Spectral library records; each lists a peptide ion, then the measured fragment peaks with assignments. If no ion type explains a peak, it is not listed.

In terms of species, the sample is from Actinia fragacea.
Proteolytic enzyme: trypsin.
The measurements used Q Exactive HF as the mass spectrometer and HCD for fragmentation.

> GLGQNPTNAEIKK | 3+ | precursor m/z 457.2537
- 101.071 | 11 "imm(Q)"
- 102.056 | 4 "imm(E)"
- 129.103 | 34 "y1-H2O"
- 130.087 | 11 "y1-NH3"
- 143.118 | 100 "a2"
- 147.113 | 20 "y1"
- 158.093 | 3 "int. GQ-CO"
- 171.113 | 27 "b2"
- 186.088 | 39 "int. GQ"
- 199.108 | 3 "int. PT"
- 212.103 | 3 "int. NP"
- 242.187 | 3 "int. IK"
- 275.208 | 8 "y2"
- 300.131 | 8 "int. GQN"
- 315.130 | 4 "int. NAE"
- 388.292 | 6 "y3"
- 450.761 | 19 "y8++"
- 499.269 | 4 "y9-NH3++"
- 507.782 | 7 "y9++"
- 513.231 | 6 "int. PTNAE"
- 517.336 | 4 "y4"
- 563.300 | 3 "y10-NH3++"
- 588.374 | 5 "y5"
- 600.323 | 4 "y11++"
- 626.315 | 3 "int. PTNAEI"
- 702.416 | 14 "y6"
- 803.461 | 7 "y7"
- 882.500 | 4 "y8-H2O"
- 900.515 | 31 "y8"
- 1014.557 | 10 "y9"
P(correct): 0.99